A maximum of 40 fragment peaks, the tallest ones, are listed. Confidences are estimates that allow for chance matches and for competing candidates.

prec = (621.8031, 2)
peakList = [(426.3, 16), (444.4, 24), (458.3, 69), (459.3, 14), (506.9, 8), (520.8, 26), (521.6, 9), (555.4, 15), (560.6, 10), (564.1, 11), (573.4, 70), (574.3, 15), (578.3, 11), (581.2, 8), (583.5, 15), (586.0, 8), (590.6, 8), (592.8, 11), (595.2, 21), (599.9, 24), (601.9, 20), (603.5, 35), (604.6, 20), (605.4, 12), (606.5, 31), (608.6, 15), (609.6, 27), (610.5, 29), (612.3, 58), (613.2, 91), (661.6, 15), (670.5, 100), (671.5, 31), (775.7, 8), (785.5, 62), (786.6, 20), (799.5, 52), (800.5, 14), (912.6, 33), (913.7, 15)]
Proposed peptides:
1. SDKLEPDPEGR (prob. 0.99)
Formula: C51H83N15O21 | Intensity explained: 59% | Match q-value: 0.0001 | Source protein: Plant heme peroxidase family profile domain-containing protein (SELMODRAFT_126894, D8SX61) | Residues: 160-170
Peak assignments:
mz,ion
426.3,b4-H2O
444.4,b4
458.3,y4
459.3,y4 M+1
555.4,b5-H2O or y5-H2O
573.4,y5
574.3,y5 M+1
613.2,p-H2O 2+
670.5,y6
671.5,y6 M+1
785.5,b7
786.6,b7 M+1
799.5,y7
800.5,y7 M+1
912.6,y8
913.7,y8 M+1

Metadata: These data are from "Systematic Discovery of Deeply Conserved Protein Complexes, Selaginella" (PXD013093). The sample material stems from Selaginella moellendorffii. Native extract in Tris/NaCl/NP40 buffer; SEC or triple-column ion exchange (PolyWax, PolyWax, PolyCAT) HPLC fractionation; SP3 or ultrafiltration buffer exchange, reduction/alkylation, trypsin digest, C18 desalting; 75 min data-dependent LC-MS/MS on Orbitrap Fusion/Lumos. Conditions of this sample: run type: fraction series; material: green tissue; extract: native protein extract, size exclusion chromatography; fraction: SEC fraction 26. The peptides result from digestion with trypsin. Spectrometer: Orbitrap Fusion Lumos. Fragment tolerance: 0.5 m/z.